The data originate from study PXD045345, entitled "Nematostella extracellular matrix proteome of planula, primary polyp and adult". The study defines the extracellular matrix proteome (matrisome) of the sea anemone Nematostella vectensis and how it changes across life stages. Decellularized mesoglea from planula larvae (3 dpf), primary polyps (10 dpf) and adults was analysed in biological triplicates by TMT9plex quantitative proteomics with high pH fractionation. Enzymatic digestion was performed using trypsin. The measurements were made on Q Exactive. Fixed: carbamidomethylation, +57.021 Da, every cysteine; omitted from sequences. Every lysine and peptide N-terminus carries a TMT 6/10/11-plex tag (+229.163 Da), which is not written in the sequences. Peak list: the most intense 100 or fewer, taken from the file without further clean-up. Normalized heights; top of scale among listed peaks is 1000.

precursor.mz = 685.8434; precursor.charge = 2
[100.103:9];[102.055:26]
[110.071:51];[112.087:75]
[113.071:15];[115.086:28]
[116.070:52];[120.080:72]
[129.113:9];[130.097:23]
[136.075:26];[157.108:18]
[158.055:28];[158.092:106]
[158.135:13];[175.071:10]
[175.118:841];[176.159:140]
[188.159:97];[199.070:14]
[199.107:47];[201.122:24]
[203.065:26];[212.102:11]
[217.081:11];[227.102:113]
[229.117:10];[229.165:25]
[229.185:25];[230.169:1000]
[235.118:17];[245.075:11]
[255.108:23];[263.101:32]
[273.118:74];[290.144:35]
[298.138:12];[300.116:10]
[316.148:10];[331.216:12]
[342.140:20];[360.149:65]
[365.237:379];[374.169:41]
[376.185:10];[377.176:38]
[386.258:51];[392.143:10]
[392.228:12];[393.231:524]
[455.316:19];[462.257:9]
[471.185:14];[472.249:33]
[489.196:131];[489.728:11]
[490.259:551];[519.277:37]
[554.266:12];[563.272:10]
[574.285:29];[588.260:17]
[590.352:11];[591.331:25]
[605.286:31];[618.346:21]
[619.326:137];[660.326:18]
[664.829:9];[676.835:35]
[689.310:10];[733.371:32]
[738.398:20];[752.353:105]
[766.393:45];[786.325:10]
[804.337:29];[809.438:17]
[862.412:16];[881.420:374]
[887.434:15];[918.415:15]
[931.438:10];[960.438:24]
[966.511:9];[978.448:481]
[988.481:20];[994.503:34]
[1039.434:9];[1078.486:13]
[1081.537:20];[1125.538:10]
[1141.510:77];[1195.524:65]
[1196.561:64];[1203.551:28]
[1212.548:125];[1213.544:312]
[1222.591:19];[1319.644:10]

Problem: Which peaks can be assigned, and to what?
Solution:
175.118,y1
290.144,y2
377.176,y3
490.259,y4
605.286,y5
752.353,y6
978.448,y8
489.728,y8^2+
393.231,b1
619.326,b3
766.393,b4
881.420,b5
994.503,b6
1081.537,b7
1196.561,b8
157.108,y1-H2O
158.092,y1-NH3
273.118,y2-NH3
360.149,y3-NH3
472.249,y4-H2O
588.260,y5-NH3
960.438,y8-H2O
365.237,a1
591.331,a3
738.398,a4
966.511,a6
676.835,precursor-H2O^2+
175.071,int SD-CO
199.107,int PE-CO
201.122,int LS
203.065,int SD
227.102,int PE
229.117,int DL
263.101,int FD
298.138,int DLS-H2O
316.148,int DLS
374.169,int PEF
376.185,int FDL
392.143,int EFD
489.196,int PEFD
689.310,int PEFDLS
102.055,immonium E
112.087,immonium R-NH3
120.080,immonium F
129.113,immonium R
136.075,immonium Y
230.169,intact tag

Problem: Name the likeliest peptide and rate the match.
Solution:
- YPEFDLSDR - 0.99

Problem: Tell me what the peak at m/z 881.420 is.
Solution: That peak, m/z 881.420, is b5: the first 5 residues (YPEFD), charge 1+.

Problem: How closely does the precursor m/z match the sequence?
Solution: Referenced to the computed m/z of 685.8431, the error is +0.4 ppm.

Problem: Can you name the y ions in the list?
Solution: y1, y2, y3, y4, y5, y6 and y8.

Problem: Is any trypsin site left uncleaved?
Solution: It has none.